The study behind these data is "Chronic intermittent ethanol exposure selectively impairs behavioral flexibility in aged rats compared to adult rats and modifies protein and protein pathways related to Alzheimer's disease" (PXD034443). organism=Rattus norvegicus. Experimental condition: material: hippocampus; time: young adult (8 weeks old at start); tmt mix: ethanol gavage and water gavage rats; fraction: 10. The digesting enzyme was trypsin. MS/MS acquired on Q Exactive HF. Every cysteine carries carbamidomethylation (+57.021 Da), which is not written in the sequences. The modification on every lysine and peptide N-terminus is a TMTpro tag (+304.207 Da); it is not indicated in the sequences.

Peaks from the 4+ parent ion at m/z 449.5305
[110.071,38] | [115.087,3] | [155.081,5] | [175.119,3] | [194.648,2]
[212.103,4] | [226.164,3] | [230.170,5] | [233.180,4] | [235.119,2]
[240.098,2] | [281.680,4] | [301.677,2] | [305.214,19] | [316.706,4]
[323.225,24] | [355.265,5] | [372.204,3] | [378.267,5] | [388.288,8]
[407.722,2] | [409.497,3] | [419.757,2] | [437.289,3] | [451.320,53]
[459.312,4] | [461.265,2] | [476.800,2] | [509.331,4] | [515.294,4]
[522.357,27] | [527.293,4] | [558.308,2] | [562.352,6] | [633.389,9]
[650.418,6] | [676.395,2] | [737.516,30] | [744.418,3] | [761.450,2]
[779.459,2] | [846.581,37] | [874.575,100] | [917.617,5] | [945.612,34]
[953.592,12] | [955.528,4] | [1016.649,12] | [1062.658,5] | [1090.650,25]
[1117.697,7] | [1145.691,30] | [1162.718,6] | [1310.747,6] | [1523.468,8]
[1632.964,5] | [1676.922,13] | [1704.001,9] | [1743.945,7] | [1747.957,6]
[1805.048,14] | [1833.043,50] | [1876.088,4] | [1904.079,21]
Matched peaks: imm. H 110.07, y1²⁺ 226.16, intact tag 305.21, y1 451.32, y6²⁺ 461.27, y2 522.36, y3-NH3 633.39, y3 650.42, b1 737.52, y4-H2O 761.45, y4 779.46, a2 846.58, b2 874.58, a3 917.62, b3 945.61, b4 1016.65, a5 1117.70, b5 1145.69
Potential peptides:
* KHAAEQAK (firm)
Formula: C61[13C]21H138N16[15N]6O21 | Calculated mass: 1794.0934 Da | Mass error: -0.3 ppm | Cleavages seen: 7 of 7 | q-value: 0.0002 | Protein: Sodium/calcium exchanger 3 (Slc8a3, P70549) | Species: Rattus norvegicus | Neutral mass: 1794.093 Da